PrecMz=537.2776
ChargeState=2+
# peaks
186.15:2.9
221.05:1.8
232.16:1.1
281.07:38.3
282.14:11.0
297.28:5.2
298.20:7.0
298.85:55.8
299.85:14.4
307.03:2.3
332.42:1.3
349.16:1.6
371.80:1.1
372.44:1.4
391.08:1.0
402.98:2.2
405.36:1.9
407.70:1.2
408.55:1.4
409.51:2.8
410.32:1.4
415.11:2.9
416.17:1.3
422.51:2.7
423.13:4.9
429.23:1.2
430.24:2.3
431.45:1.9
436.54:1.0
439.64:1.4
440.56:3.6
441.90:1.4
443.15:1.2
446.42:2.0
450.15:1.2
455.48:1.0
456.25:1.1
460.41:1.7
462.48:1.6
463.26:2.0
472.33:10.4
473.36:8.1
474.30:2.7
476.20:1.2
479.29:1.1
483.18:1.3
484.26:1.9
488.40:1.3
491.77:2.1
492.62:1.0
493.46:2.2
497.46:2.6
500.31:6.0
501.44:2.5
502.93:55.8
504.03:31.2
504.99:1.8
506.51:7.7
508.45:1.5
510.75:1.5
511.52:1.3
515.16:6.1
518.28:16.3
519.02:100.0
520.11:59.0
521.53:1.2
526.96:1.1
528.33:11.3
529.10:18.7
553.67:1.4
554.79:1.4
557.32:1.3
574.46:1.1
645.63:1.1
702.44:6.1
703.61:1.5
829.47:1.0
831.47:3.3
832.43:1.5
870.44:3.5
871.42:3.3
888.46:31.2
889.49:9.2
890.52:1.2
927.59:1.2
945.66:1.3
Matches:
1. [Carbamidomethyl]-KGEGAQNQGK [outside chance, 25%]
2. KGE[Carbamidomethyl]GAQNQGK [outside chance, 5%]
3. something unlisted [favoured, 70%]
Precursor neutral mass: 1072.541 Da
Marked peaks (top candidate): 888.46: y9, 528.33: prec-H2O++, 472.33: a5, 889.49: y9 M+1, 702.44: y7, 500.31: b5, 831.47: y8, 501.44: b5 M+1, 446.42: y4, 703.61: y7 M+1, 832.43: y8 M+1

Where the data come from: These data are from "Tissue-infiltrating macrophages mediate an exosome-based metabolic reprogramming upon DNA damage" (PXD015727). Species: Mus musculus. Conditions of this sample: run type: fraction series; material: bone marrow-derived macrophage conditioned medium; medium: serum-free medium; time: 24 hours culture; extract: SDS-PAGE gel slices, in-gel trypsin digest. Digested with trypsin. Measured on LTQ Orbitrap. The fragment scans are low resolution (about ±0.5 m/z).